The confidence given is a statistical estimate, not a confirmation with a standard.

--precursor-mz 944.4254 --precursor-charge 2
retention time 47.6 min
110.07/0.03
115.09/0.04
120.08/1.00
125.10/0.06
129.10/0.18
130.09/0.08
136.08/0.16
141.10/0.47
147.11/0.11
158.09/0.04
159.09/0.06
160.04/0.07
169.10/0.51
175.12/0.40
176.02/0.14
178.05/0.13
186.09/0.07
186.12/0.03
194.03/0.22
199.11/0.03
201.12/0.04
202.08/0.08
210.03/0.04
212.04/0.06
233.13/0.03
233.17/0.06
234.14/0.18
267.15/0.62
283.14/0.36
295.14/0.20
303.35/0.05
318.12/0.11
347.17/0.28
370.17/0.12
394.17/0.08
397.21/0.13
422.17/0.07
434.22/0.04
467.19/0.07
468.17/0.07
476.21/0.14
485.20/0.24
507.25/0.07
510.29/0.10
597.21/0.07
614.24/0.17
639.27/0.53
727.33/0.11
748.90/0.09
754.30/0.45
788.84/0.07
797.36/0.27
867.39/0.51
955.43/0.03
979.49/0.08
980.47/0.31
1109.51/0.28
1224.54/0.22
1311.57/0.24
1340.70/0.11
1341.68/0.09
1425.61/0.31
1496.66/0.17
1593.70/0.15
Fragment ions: {"y1": 175.12, "y3": 347.17, "y4": 476.21, "y5": 639.27, "y6": 754.30, "y7": 867.39, "y8": 980.47, "y9": 1109.51, "y10": 1224.54, "y11": 1311.57, "y12": 1425.61, "y13": 1496.66, "y14": 1593.70, "y14(2+)": 797.36, "b2": 295.14, "y1-NH3": 158.09, "y14-NH3(2+)": 788.84, "a2": 267.15, "int(PA-CO)": 141.10, "int(PA)": 169.10, "int(AN)": 186.09, "int(NS)": 202.08, "int(PAN)": 283.14, "int(PANS)": 370.17, "int(PANSD)": 485.20, "int(PANSDE)": 614.24, "immonium F": 120.08, "immonium Y": 136.08}
Proposed peptide: FFPANSDEIIDYEGDR
Confidence: secure
Modifications: none
Matched intensity: 74%
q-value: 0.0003
Observed mass: 1886.836 Da

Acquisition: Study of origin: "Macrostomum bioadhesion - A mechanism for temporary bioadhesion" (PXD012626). Taxonomy: Macrostomum lignano. Conditions of this sample: strain: DV1; material: tail tissue; extract: deglycosylated. Digestion: trypsin. Measured on Q Exactive (HCD).